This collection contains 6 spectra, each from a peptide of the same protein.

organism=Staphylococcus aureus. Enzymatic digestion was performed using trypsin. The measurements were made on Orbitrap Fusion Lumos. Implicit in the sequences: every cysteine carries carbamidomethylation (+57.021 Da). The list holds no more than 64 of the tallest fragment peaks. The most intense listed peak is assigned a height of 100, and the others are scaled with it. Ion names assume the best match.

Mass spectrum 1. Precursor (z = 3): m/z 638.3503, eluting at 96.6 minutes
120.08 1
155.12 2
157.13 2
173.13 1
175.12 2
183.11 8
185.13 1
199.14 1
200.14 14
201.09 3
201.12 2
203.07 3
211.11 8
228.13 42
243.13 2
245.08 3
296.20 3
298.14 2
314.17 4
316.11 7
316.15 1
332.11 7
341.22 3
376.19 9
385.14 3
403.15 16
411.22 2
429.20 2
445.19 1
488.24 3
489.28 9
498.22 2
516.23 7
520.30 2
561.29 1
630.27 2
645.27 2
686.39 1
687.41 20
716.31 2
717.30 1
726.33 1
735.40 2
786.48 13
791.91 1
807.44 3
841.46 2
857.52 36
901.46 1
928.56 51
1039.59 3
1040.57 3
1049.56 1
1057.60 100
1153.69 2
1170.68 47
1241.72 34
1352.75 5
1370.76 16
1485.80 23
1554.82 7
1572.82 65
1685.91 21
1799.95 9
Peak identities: 175.12: y_1 +R | 376.19: y_3 +SN | 489.28: y_4 +L | 687.41: y_5 +K[Butyryl] | 786.48: y_6 +V | 857.52: y_7 +A | 928.56: y_8 +A | 1057.60: y_9 +E | 1170.68: y_10 +I | 1241.72: y_11 +A | 1370.76: y_12 +E | 1485.80: y_13 +D | 1572.82: y_14 +S | 1685.91: y_15 +I | 1799.95: y_16 +N | 228.13: b_2 +IN | 341.22: b_3 +I | 1039.59: y_9-H2O | 1040.57: y_9-NH3 | 520.30: y_9-H2O^2+ | 1352.75: y_12-H2O | 1554.82: y_14-H2O | 211.11: b_2-NH3 | 411.22: b_4-NH3 | 726.33: b_7-NH3 | 200.14: a_2 | 157.13: int AI-CO | 173.13: int IS-CO | 183.11: int IS-H2O | 185.13: int AI | 201.09: int EA | 201.12: int IS | 203.07: int SD | 243.13: int IE | 245.08: int DE | 298.14: int ISD-H2O | 314.17: int EAI | 316.11: int DEA | 316.15: int ISD | 332.11: int SDE | 403.15: int SDEA | 429.20: int DEAI | 445.19: int ISDE
Shortlist:
1. INISDEAIEAAVK[Butyryl]LSNR (90%)

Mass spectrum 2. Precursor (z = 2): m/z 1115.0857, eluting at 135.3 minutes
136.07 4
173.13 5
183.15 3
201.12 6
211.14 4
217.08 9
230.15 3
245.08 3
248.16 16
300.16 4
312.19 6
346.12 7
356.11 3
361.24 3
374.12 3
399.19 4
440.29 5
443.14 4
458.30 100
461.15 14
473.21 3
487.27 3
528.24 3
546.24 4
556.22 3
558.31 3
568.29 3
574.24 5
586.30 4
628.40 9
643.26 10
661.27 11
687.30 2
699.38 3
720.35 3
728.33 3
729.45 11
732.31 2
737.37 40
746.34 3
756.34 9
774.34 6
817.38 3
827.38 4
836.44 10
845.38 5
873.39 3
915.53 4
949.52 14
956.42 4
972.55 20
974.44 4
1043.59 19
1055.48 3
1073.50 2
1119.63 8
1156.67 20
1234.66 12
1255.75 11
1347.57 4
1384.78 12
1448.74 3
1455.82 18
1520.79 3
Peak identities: 248.16: y_2 +TK | 361.24: y_3 +L | 458.30: y_4 +P | 628.40: y_6 +GI | 729.45: y_7 +T | 915.53: y_8 +W | 972.55: y_9 +G | 1043.59: y_10 +A | 1156.67: y_11 +I | 1255.75: y_12 +V | 1384.78: y_13 +E | 1455.82: y_14 +A | 201.12: b_2 +SL | 546.24: b_5 +SEE | 661.27: b_6 +D | 774.34: b_7 +I | 845.38: b_8 +A | 974.44: b_9 +E | 1073.50: b_10 +V | 230.15: y_2-H2O | 440.29: y_4-H2O | 399.19: b_4-H2O | 643.26: b_6-H2O | 756.34: b_7-H2O | 827.38: b_8-H2O | 956.42: b_9-H2O | 1055.48: b_10-H2O | 173.13: a_2 | 183.15: int IP-CO | 211.14: int IP | 217.08: int SE | 245.08: int ED | 300.16: int DIA | 312.19: int PLT | 346.12: int SEE | 356.11: int EED-H2O | 374.12: int EED | 461.15: int SEED
Shortlist:
1. SLSEEDIAEVIAGWTGIPLTK (99%)

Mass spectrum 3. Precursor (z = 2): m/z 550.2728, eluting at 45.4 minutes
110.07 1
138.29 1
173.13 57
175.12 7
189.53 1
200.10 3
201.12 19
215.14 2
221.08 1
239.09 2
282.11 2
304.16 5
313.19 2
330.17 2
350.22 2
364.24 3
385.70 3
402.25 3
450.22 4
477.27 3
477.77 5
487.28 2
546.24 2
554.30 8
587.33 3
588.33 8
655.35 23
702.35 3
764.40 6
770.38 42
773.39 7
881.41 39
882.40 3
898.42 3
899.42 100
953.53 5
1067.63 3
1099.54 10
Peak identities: 175.12: y_1 +R | 304.16: y_2 +E | 554.30: y_4 +LH | 655.35: y_5 +T | 770.38: y_6 +D | 385.70: y_6^2+ | 899.42: y_7 +E | 450.22: y_7^2+ | 201.12: b_2 +SL | 330.17: b_3 +E | 546.24: b_5 +DT | 881.41: y_7-H2O | 882.40: y_7-NH3 | 173.13: a_2 | 1099.54: parent | 215.14: int TL | 110.07: imm(H)
Shortlist:
1. SLEDTLHER (99%)

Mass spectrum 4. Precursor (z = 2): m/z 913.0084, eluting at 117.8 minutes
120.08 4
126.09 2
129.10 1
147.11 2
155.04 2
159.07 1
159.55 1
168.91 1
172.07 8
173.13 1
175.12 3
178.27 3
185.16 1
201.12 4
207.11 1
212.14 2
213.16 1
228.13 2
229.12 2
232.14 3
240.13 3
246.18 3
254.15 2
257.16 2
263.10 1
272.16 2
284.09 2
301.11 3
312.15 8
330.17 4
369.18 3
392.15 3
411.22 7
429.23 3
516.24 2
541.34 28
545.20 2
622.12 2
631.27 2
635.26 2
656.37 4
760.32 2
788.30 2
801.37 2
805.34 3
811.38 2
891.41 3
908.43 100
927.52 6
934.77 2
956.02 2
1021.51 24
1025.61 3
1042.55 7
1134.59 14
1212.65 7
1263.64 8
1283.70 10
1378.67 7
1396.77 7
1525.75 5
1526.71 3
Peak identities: 175.12: y_1 +R | 232.14: y_2 +G | 541.34: y_5 +PVI | 656.37: y_6 +D | 927.52: y_9 +GTL | 1042.55: y_10 +D | 1212.65: y_11 +K[Acetyl] | 1283.70: y_12 +A | 1396.77: y_13 +I | 229.12: b_2 +DL | 330.17: b_3 +T | 429.23: b_4 +V | 312.15: b_3-H2O | 411.22: b_4-H2O | 201.12: a_2 | 254.15: int GTL-H2O | 272.16: int GTL | 126.09: imm(K(ac)-NH3)
Shortlist:
1. DLTVIAK[Acetyl]DGTLDPVIGR (90%)

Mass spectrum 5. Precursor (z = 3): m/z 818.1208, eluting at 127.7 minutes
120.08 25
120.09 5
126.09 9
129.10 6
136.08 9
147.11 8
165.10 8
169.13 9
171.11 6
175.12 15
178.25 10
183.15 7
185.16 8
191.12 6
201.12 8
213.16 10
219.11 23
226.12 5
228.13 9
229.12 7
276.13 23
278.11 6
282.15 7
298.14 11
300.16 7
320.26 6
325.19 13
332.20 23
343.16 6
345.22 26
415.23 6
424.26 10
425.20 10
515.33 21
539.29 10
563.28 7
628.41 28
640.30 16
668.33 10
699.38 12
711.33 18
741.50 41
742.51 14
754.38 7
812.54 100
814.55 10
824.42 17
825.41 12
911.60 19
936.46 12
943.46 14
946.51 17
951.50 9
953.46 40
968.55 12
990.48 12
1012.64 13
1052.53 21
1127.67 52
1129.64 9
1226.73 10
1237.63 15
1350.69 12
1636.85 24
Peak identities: 175.12: y_1 +R | 345.22: y_3 +GL | 515.33: y_4 +K[Acetyl] | 628.41: y_5 +L | 741.50: y_6 +I | 812.54: y_7 +A | 911.60: y_8 +V | 1012.64: y_9 +T | 1127.67: y_10 +D | 1226.73: y_11 +V | 276.13: b_2 +FQ | 699.38: b_6 | 943.46: b_8 +DE | 171.11: int VA | 201.12: int TV | 226.12: int QP | 228.13: int VQ | 325.19: int QPV | 343.16: int QVD | 424.26: int PVQV | 668.33: int PVQVDE | 120.08: imm(F) | 126.09: imm(K(ac)-NH3)
Shortlist:
1. FQPVQVDEPSVVDTVAILK[Acetyl]GLR (90%)

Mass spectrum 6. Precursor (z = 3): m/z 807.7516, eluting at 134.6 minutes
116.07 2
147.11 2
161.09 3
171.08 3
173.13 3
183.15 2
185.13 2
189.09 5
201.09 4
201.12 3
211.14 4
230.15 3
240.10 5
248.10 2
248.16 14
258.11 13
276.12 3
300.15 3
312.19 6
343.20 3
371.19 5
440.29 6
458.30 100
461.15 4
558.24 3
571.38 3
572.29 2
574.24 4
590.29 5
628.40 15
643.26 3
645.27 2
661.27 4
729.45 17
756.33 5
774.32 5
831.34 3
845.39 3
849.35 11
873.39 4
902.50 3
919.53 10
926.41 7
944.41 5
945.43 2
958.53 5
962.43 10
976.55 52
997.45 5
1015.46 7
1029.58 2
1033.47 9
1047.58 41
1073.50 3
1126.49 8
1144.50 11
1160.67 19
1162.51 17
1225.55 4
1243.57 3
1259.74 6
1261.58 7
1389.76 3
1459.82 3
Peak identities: 147.11: y_1 +K | 248.16: y_2 +T | 458.30: y_4 +PL | 571.38: y_5 +I | 628.40: y_6 +G | 729.45: y_7 +T | 919.53: y_8 +W[Trp->Kynurenin] | 976.55: y_9 +G | 1047.58: y_10 +A | 1160.67: y_11 +I | 1259.74: y_12 +V | 1459.82: y_14 +AE | 189.09: b_2 +ST | 276.12: b_3 +S | 849.35: b_8 | 962.43: b_9 +I | 1033.47: b_10 +A | 1162.51: b_11 +E | 1261.58: b_12 +V | 230.15: y_2-H2O | 116.07: y_2-NH3^2+ | 440.29: y_4-H2O | 902.50: y_8-NH3 | 958.53: y_9-H2O | 1029.58: y_10-H2O | 171.08: b_2-H2O | 258.11: b_3-H2O | 371.19: b_4-H2O | 831.34: b_8-H2O | 944.41: b_9-H2O | 1015.46: b_10-H2O | 1144.50: b_11-H2O | 1243.57: b_12-H2O | 161.09: a_2 | 173.13: int SL-CO | 183.15: int IP-CO | 185.13: int IA | 201.09: int AE | 201.12: int SL | 211.14: int IP | 248.10: int GW[Trp->Kynurenin] | 300.15: int DIA | 312.19: int PLT | 461.15: int SEED
Shortlist:
1. STSLSEEDIAEVIAGW[Trp->Kynurenin]TGIPLTK (90%)

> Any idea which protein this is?
ATP-dependent Clp protease ATP-binding subunit ClpC (clpC, Q99W78).

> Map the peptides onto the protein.
DLTVIAKDGTLDPVIGR (169-185), FQPVQVDEPSVVDTVAILKGLR (334-355), INISDEAIEAAVKLSNR (364-380), STSLSEEDIAEVIAGWTGIPLTK (468-490), SLSEEDIAEVIAGWTGIPLTK (470-490), SLEDTLHER (501-509).

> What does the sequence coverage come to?
Out of 818 residues, 88; that is 11%.